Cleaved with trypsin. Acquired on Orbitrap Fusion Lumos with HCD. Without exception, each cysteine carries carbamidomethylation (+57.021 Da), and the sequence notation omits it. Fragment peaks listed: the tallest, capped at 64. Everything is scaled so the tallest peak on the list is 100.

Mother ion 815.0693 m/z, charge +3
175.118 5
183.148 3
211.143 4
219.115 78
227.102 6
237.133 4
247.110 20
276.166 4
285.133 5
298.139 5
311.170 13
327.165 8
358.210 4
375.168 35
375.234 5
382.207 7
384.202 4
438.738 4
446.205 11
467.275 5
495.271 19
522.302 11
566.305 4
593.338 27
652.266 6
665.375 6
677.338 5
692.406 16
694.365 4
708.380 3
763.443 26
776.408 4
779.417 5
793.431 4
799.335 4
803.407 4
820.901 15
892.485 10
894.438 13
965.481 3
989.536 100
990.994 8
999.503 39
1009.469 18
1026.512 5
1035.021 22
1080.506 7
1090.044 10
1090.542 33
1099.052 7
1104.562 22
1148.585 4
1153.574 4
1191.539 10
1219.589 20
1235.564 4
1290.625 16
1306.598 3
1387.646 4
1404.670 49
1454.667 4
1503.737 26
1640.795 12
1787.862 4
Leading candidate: M[+15.9949]VQAPIFHVNADDPEAVAFVTR
Est. probability: 99%
PTMs: oxidation on M1
Calculated monoisotopic mass: 2442.2002 Da
Mass error: -5.8 ppm
Explained intensity: 88%
Neutral mass: 2442.186 Da
Annotated peaks: y1 (175.118), PI-CO internal (183.148), PI internal (211.143), a2 (219.115), PE internal (227.102), HV internal (237.133), b2 (247.110), y2 (276.166), FH internal (285.133), PEA internal (298.139), b3-CH4SO (311.170), y3-NH3 (358.210), b3 (375.168), y3 (375.234), b4-CH4SO (382.207), FHV internal (384.202), b4 (446.205), y9++ (495.271), y4 (522.302), y5 (593.338), y6 (692.406), PIFHVN internal (708.380), y7 (763.443), b7 (803.407), y15++ (820.901), y8 (892.485), y16++ (894.438), y9 (989.536), y18-NH3++ (990.994), y18++ (999.503), y19-NH3++ (1026.512), y19++ (1035.021), y20-H2O++ (1090.044), y20-NH3++ (1090.542), y20++ (1099.052), y10 (1104.562), y21++ (1148.585), b10 (1153.574), y11 (1219.589), y12 (1290.625), y13-NH3 (1387.646), y13 (1404.670), b13 (1454.667), y14 (1503.737), y15 (1640.795), y16 (1787.862)